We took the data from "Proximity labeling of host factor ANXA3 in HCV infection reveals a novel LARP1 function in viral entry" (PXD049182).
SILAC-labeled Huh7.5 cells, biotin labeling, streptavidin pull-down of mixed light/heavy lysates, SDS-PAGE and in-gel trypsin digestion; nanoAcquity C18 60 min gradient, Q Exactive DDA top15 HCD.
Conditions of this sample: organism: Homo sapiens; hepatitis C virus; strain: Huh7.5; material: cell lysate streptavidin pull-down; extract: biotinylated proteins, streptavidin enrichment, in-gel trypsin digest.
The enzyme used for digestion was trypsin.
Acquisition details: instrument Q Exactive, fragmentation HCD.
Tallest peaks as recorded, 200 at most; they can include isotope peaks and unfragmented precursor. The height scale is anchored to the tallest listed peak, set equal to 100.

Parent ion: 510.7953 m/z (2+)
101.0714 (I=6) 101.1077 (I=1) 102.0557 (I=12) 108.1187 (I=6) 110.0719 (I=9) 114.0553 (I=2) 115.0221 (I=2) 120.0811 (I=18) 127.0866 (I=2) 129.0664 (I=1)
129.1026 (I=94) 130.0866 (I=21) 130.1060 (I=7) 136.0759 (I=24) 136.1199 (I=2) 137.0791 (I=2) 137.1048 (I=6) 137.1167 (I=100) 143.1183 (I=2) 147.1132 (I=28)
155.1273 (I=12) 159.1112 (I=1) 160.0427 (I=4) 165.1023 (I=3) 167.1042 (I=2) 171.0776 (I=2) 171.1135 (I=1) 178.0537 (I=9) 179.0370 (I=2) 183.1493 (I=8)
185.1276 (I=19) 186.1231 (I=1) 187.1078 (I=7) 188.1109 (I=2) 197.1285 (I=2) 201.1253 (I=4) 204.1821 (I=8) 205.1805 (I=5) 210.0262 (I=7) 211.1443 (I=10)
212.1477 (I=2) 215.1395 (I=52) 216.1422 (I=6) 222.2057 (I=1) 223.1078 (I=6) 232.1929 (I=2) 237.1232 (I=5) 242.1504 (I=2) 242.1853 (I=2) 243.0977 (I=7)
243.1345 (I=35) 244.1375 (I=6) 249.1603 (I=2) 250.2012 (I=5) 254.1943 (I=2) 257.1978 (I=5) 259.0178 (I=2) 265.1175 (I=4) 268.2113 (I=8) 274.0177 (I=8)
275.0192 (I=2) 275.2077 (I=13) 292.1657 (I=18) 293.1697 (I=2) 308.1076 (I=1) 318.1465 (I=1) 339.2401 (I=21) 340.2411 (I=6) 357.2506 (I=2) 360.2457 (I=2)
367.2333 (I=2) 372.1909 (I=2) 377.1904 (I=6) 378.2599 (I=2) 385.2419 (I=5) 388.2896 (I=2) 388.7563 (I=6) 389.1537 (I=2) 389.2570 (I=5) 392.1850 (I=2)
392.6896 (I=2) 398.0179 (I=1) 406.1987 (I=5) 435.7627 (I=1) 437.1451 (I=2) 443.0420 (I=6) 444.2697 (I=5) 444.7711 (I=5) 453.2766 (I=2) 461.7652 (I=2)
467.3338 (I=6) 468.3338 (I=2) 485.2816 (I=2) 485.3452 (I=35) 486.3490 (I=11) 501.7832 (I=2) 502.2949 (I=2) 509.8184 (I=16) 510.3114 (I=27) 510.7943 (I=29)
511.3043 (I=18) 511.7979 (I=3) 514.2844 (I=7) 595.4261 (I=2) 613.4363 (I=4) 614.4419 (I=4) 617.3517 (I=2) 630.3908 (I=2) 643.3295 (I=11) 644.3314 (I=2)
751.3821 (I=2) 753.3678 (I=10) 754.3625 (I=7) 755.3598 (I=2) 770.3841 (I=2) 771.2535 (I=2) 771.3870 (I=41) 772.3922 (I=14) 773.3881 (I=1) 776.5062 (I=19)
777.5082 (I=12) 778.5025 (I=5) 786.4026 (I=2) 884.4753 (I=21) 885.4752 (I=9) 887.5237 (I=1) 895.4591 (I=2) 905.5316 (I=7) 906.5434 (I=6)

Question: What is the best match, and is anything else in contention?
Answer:
1) K(+8)IQEESLR(+10): near certain

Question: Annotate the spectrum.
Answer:
  101.0714 imm(Q)
  102.0557 imm(E)
  185.1276 y1
  222.2057 a2
  232.1929 b2-H2O
  250.2012 b2
  360.2457 b3-H2O
  367.2333 y3-H2O
  377.1904 y6-H2O 2+
  378.2599 b3
  385.2419 y3
  510.7943 precursor 2+
  514.2844 y4
  643.3295 y5
  644.3314 y5 13C
  771.3870 y6
  772.3922 y6 13C
  884.4753 y7
  885.4752 y7 13C